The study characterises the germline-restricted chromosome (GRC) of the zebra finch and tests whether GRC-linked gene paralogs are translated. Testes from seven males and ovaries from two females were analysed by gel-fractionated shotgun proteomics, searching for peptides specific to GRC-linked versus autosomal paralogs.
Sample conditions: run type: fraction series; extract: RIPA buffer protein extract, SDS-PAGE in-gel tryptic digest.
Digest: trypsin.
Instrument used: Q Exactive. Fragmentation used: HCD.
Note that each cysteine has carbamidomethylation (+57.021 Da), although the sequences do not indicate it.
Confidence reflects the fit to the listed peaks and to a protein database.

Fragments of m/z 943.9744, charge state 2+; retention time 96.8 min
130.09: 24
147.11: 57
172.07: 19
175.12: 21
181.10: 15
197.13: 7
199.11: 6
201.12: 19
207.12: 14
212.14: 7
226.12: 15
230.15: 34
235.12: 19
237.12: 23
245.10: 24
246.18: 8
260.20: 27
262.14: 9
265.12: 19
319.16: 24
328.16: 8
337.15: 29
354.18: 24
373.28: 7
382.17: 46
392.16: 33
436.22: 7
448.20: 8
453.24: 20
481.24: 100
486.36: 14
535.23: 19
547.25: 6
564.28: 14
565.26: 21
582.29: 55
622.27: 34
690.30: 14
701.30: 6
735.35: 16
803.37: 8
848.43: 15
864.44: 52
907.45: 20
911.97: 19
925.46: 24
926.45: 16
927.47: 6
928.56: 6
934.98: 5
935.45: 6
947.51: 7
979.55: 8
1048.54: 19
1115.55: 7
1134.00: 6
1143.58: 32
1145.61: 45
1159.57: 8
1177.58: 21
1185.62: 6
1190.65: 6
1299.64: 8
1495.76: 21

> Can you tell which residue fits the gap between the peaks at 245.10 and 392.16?
Delta = 147.06; match: phenylalanine (F) (residue mass 147.07).

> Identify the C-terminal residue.
K = lysine.

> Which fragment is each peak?
147.11	y1
260.20	y2
373.28	y3
486.36	y4
1048.54	y10
1185.62	y11
1299.64	y12
1495.76	y14
245.10	b2
392.16	b3
701.30	b13(2+)
130.09	y1-NH3
181.10	b2-CH4SO
328.16	b3-CH4SO
911.97	precursor-CH4SO(2+)
934.98	precursor-H2O(2+)
935.45	precursor-NH3(2+)

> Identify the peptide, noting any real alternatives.
M(+15.99)PFPVNHGTSSDDLLLK (prob. 0.99)

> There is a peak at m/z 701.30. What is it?
The signal at m/z 701.30 corresponds to b13(2+), namely the first 13 residues (MPFPVNHGTSSDD), charge 2+.